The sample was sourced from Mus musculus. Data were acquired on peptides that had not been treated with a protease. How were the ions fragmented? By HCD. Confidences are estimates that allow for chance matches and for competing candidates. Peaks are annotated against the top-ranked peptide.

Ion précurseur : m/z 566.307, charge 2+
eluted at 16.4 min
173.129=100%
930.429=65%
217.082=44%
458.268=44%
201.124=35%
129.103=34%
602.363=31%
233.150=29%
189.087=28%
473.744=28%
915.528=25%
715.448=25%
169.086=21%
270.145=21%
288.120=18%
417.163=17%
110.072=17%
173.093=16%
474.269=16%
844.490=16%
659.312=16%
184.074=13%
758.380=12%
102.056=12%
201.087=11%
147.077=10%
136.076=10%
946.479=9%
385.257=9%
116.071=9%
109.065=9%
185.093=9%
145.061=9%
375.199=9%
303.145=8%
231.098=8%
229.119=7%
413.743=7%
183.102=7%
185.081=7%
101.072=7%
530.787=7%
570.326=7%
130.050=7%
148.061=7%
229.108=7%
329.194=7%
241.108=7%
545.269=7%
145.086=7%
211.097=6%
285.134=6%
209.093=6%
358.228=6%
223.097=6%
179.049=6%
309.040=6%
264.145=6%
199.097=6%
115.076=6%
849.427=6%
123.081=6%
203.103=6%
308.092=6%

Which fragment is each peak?
375.199 -> y3; 474.269 -> y4; 602.363 -> y5; 715.448 -> y6; 358.228 -> y6 2+; 844.490 -> y7; 915.528 -> y8; 458.268 -> y8 2+; 217.082 -> b2; 288.120 -> b3; 417.163 -> b4; 201.087 -> y2-H2O; 413.743 -> y7-H2O 2+; 189.087 -> a2; 102.056 -> immonium E

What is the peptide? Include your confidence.
SEAEIKVREA (firm)

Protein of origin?
Epsin-1 (Epn1, Q80VP1), residues 18 to 27; number of other genes with the same peptide: 2.

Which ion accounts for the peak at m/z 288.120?
You are looking at b3 at m/z 288.120, which corresponds to the first 3 residues (SEA), charge 1+.

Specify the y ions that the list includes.
y3, y4, y5, y6, y7 and y8.

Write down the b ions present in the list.
b2, b3 and b4.